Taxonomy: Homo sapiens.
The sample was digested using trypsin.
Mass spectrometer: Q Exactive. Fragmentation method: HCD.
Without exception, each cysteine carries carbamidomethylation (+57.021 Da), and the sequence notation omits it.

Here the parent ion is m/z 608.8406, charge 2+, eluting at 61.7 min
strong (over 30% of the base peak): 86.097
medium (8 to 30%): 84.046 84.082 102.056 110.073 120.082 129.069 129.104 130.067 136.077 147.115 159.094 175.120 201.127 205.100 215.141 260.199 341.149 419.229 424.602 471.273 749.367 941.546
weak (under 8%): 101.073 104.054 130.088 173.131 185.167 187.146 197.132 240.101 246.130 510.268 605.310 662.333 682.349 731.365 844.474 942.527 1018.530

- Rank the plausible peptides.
  FGAPEQLVDLK
Assignment confidence: high, 99%

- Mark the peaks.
  84.046 E-H2O immonium, 84.082 K-NH3 immonium, 86.097 L/I immonium, 101.073 Q immonium, 102.056 E immonium, 120.082 F immonium, 129.069 GA internal, 129.104 y1-H2O, 130.088 y1-NH3, 147.115 y1, 205.100 b2, 260.199 y2, 471.273 y8²⁺, 682.349 PEQLVD internal, 844.474 y7, 941.546 y8

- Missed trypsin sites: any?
  Missed sites: 0.

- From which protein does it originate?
  E3 ubiquitin/ISG15 ligase TRIM25 (TRIM25, Q14258), residues 406 to 416.